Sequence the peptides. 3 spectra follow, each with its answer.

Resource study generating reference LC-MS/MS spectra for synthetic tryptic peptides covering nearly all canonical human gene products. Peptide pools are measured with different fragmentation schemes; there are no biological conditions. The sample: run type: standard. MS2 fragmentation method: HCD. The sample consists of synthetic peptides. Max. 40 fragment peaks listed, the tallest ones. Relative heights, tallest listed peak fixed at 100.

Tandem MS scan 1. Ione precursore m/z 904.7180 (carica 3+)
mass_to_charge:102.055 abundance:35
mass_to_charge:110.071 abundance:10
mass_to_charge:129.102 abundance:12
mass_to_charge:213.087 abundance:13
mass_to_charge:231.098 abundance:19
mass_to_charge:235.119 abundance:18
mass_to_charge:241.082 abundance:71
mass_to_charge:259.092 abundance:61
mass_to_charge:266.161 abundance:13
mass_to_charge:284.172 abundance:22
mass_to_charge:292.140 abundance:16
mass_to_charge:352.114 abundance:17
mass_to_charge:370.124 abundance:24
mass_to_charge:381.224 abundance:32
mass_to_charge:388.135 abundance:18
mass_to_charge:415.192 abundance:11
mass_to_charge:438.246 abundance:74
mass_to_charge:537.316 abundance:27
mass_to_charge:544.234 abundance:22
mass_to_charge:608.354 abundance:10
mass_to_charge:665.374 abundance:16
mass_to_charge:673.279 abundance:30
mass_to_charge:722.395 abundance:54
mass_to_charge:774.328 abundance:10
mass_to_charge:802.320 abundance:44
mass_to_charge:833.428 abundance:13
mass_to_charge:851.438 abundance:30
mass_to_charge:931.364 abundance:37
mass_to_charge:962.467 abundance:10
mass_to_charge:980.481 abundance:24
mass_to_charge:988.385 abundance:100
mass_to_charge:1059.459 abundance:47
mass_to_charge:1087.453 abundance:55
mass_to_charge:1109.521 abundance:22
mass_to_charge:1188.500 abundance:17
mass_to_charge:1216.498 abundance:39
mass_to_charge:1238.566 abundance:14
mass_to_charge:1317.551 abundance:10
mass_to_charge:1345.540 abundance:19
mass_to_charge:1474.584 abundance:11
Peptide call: REEEEEEGVEEEEEEEGGAVGPHK
How sure: 0.99
Matched intensity: 97%
Neutral mass: 2711.132 Da
Assigned peaks: 284.17: y2 +HK, 381.22: y3 +P, 438.25: y4 +G, 537.32: y5 +V, 608.35: y6 +A, 665.37: y7 +G, 722.40: y8 +G, 851.44: y9 +E, 980.48: y10 +E, 1109.52: y11 +E, 1238.57: y12 +E, 415.19: b3 +REE, 544.23: b4 +E, 673.28: b5 +E, 802.32: b6 +E, 931.36: b7 +E, 988.39: b8 +G, 1087.45: b9 +V, 1216.50: b10 +E, 1345.54: b11 +E, 1474.58: b12 +E, 129.10: y1-H2O, 266.16: y2-H2O, 833.43: y9-H2O, 962.47: y10-H2O, 774.33: a6, 1059.46: a9, 1188.50: a10, 1317.55: a11, 231.10: int EE-CO, 235.12: int PH, 241.08: int EE-H2O, 259.09: int EE, 292.14: int GPH, 370.12: int EEE-H2O, 388.14: int EEE, 102.06: imm(E), 110.07: imm(H)

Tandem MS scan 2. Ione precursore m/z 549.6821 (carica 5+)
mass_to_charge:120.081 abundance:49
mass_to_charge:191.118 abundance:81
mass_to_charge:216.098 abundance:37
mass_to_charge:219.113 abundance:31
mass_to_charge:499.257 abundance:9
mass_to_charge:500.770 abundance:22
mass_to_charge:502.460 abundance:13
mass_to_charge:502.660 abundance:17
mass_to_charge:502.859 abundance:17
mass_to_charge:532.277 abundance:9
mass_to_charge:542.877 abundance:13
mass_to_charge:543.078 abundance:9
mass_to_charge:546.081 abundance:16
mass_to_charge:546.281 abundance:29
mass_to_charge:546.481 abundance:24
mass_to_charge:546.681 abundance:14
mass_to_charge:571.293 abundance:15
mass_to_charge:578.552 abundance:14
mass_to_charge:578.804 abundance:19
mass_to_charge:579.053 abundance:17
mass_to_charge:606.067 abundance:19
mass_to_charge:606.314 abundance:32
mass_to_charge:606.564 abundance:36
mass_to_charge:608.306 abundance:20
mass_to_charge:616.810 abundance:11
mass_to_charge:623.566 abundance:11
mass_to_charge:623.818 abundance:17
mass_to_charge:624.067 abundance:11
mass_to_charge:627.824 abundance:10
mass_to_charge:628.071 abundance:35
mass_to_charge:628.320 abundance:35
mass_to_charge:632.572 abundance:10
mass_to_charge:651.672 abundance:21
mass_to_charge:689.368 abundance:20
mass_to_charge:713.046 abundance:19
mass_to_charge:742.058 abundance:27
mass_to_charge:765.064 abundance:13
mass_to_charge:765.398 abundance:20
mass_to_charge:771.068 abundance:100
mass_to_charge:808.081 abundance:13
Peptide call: AFSQSSALIQHQITHTGEKPYIC[Carbamidomethyl]K
How sure: 0.90
Matched intensity: 53%
Neutral mass: 2743.374 Da
Assigned peaks: 616.81: y10^2, 571.29: y14^3, 651.67: y16^3 +IQ, 689.37: y17^3 +L, 713.05: y18^3 +A, 742.06: y19^3 +S, 771.07: y20^3 +S, 219.11: b2 +AF, 191.12: a2, 546.08: precursor-H2O^5, 546.28: precursor-NH3^5, 216.10: int SQ, 120.08: imm(F), 546.48: precursor-NH3^5 13C, 546.68: precursor-NH3^5 13C2

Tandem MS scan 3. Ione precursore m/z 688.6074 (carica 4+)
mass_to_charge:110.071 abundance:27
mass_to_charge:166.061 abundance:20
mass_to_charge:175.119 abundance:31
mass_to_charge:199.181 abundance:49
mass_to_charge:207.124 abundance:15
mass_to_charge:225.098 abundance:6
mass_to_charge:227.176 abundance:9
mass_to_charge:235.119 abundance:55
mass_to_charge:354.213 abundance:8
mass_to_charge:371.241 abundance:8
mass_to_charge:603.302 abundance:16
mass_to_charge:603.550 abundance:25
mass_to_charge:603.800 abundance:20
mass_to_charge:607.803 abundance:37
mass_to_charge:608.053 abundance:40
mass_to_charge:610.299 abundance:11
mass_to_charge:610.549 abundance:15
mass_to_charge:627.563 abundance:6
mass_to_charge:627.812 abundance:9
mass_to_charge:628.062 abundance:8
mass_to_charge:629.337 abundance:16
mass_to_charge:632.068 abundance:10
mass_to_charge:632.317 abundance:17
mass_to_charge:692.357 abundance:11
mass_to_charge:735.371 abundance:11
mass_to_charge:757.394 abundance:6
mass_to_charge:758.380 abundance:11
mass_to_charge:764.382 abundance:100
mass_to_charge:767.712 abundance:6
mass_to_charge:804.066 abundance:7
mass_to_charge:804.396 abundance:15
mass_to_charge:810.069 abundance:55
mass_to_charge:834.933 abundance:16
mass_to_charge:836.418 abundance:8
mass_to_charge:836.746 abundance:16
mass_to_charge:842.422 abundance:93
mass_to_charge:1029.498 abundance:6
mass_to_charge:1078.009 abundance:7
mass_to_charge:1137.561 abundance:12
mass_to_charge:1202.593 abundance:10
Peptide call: LLPHSEYSRPNRVPFNSQGSNPVR
How sure: 0.90
Matched intensity: 76%
Neutral mass: 2750.400 Da
Assigned peaks: 175.12: y1 +R, 371.24: y3 +PV, 629.34: y6 +GSN, 757.39: y7 +Q, 1202.59: y11, 834.93: y15^2, 692.36: y18^3 +YSR, 735.37: y19^3 +E, 764.38: y20^3 +S, 810.07: y21^3 +H, 607.80: y21^4, 842.42: y22^3 +P, 632.07: y22^4, 227.18: b2 +LL, 354.21: y3-NH3, 1137.56: y20-NH3^2, 199.18: a2, 207.12: int PH-CO, 225.10: int HS, 235.12: int PH, 110.07: imm(H), 608.05: y21^4 13C, 632.32: y22^4 13C